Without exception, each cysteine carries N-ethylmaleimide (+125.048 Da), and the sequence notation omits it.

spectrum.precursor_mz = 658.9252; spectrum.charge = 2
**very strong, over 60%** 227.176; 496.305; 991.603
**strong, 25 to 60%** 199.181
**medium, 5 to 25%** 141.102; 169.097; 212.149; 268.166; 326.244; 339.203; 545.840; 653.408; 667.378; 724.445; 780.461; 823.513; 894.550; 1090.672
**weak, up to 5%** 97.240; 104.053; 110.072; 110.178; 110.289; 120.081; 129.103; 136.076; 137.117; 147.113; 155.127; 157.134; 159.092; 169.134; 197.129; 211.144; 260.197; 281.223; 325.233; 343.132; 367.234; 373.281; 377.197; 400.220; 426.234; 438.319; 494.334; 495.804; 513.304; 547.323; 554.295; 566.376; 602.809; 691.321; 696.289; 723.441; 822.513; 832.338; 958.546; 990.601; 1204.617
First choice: ILVPAVASGAIIGK(+8) (confident)
Chemical formula: C55[13C]6H109N13[15N]2O16
Share of listed intensity explained: 84%
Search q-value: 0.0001
Neutral mass: 1315.836 Da
Order not shown by the fragments: G9-A10
Ions assigned: y1-H2O = 137.117; int PA-CO = 141.102; y1 = 155.127; int PA = 169.097; int VP-CO = 169.134; int VP = 197.129; a2 = 199.181; y2 = 212.149; b2 = 227.176; int VPA = 268.166; y3 = 325.233; b3 = 326.244; int PAVA = 339.203; int VPAV = 367.234; int PAVAS = 426.234; y4 = 438.319; b5 = 494.334; y11²⁺ = 496.305; y12²⁺ = 545.840; y6 = 566.376; y7 = 653.408; y8 = 724.445; y9 = 823.513; y10 = 894.550; y11 = 991.603; y12 = 1090.672

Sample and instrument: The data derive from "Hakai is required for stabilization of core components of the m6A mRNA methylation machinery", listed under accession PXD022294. Organism of origin: Drosophila melanogaster. Sample conditions: strain: S2R+; material: cells; silac mix: Hakai knockdown (heavy) vs lacZ control knockdown (light), forward. Protease used: trypsin. Spectra were acquired by HCD fragmentation; the instrument was Q Exactive Plus.